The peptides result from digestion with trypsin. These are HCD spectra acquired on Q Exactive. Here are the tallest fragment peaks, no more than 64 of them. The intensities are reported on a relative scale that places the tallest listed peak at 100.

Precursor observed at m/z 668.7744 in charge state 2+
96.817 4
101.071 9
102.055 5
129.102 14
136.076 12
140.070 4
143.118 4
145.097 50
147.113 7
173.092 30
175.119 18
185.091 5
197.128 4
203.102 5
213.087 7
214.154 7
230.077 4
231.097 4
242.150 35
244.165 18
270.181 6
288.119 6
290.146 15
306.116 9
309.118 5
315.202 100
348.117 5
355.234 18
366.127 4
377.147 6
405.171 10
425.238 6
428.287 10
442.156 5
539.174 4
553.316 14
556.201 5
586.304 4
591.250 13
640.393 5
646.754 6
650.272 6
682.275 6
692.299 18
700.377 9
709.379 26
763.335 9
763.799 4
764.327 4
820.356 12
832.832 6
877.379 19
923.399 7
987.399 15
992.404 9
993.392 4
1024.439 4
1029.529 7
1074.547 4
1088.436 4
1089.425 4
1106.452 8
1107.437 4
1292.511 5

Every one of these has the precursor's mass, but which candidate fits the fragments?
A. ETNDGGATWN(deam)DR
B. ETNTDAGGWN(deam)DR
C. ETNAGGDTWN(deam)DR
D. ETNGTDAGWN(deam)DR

ETNDGGATWN(deam)DR, labeled A. Matched b and y ions: 11 for A, 7 for B, 8 for C and 7 for D.

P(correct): 0.99
Ions assigned: 877.38 -> y8 | 692.30 -> y5 | 175.12 -> y1 | 290.15 -> y2 | 591.25 -> y4 | 820.36 -> y7 | 405.17 -> y3 | 763.34 -> y6 | 992.40 -> y9 | 1106.45 -> y10 | 213.09 -> b2-18 | 442.16 -> b4-18 | 203.10 -> a2 | 556.20 -> b6-18 | 102.06 -> a1 | 1088.44 -> y10-18 | 231.10 -> b2 | 1089.43 -> y10-17 | 230.08 -> DGG internal